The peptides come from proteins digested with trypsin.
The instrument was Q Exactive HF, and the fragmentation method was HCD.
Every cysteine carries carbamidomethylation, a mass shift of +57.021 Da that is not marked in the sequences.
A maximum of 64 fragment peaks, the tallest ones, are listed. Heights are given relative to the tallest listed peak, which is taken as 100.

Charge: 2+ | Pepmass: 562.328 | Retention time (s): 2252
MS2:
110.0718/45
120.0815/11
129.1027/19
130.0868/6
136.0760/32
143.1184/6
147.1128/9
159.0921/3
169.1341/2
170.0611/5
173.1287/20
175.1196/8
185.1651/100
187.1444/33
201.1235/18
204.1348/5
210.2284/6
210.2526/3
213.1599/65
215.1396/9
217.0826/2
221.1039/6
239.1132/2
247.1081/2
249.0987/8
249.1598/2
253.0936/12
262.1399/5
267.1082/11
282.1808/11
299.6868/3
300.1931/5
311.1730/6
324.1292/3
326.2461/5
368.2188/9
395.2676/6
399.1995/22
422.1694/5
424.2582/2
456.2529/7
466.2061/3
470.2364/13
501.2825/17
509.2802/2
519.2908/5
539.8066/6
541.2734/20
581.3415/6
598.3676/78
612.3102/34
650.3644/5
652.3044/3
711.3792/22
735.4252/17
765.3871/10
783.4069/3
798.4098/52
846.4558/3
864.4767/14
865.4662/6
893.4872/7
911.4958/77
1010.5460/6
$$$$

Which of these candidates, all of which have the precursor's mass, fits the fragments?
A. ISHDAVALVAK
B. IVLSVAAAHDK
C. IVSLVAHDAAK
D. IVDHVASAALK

IVLSVAAAHDK (B). Matches (b and y ions) = 3 for A, 12 for B, 9 for C and 5 for D.

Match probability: 99%
Labelled peaks: {"immonium H": 110.07, "y1-H2O": 129.10, "y1-NH3": 130.09, "y1": 147.11, "internal LS-CO": 173.13, "a2": 185.17, "internal LS": 201.12, "b2": 213.16, "internal HD": 253.09, "y2": 262.14, "internal VLS-H2O": 282.18, "internal VLS": 300.19, "internal AHD": 324.13, "b3": 326.25, "b4-H2O": 395.27, "y3": 399.20, "y9++": 456.25, "y4": 470.24, "y5": 541.27, "y6": 612.31, "y7": 711.38, "y8": 798.41, "y9-H2O": 893.49, "y9": 911.50}